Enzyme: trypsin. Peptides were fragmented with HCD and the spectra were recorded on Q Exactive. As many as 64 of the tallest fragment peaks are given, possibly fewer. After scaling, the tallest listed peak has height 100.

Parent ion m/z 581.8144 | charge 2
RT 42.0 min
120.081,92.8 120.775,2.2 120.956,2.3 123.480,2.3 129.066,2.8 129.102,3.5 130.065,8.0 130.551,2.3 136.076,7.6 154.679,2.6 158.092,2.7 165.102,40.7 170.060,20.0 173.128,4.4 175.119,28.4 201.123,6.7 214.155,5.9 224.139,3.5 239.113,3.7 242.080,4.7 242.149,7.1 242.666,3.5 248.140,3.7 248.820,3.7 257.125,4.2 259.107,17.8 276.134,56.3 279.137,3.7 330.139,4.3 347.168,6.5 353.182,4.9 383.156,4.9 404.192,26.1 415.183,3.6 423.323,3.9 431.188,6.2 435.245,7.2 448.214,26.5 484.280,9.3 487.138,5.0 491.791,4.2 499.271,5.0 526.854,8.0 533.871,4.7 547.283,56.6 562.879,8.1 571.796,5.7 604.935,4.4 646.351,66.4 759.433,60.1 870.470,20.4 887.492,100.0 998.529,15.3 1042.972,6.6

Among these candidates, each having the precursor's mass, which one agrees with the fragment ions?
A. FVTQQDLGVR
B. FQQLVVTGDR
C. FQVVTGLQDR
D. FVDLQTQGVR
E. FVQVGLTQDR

Candidate B. b and y ions with a match: 1 for A, 9 for B, 3 for C, 1 for D and 1 for E.

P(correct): 0.99
Peaks accounted for:
mz,ion
120.081,imm. F
158.092,y1-NH3
173.128,int(VT-CO)
175.119,y1
201.123,int(VT)
214.155,int(QL-CO)
242.149,int(QL)
248.140,a2
257.125,int(QQ)
259.107,b2-NH3
276.134,b2
330.139,y3-NH3
347.168,y3
404.192,b3
431.188,y4-NH3
435.245,y8-H2O 2+
448.214,y4
499.271,b4-H2O
547.283,y5
646.351,y6
759.433,y7
870.470,y8-NH3
887.492,y8
998.529,y9-NH3